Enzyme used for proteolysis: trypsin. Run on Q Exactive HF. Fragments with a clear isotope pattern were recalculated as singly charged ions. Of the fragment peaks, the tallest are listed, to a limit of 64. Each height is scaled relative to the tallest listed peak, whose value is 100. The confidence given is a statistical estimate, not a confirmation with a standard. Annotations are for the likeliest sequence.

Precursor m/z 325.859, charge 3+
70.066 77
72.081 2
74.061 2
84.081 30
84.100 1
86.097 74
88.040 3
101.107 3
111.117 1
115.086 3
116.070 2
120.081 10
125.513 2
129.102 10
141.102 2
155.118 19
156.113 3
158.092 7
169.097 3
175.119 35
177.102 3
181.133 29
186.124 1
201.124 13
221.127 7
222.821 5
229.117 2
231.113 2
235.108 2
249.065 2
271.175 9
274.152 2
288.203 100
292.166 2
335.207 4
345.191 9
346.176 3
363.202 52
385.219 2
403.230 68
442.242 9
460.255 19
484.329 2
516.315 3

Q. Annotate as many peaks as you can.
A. y1 +R 175.119, y2 +L 288.203, y3 +D 403.230, y4 +L 516.315, b2 +KY 292.166, b3 +A 363.202, b4 +P 460.255, y1-NH3 158.092, y2-NH3 271.175, y3-H2O 385.219, b2-H2O 274.152, b3-H2O 345.191, b3-NH3 346.176, b4-H2O 442.242, a1 101.107, a3 335.207, internal AP-CO 141.102, internal AP 169.097, internal LD-CO 201.124, internal LD 229.117, internal YA 235.108, Imm-P 70.066, Imm-K-NH3 84.081, Imm-L/I 86.097, Imm-D 88.040

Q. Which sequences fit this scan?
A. KYAPLDLR
Conf.: almost certain

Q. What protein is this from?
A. 60S ribosomal protein L35 (BJF96_g4835, A0AA45AMT9), residues 119 to 126 (other genes whose proteins hold it: 1).

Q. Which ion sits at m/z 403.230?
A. The peak at m/z 403.230 is the ion y3, which here means the last 3 residues (DLR), charge 1+.

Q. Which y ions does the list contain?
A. y1, y2, y3 and y4.

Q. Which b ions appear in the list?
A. b2, b3 and b4.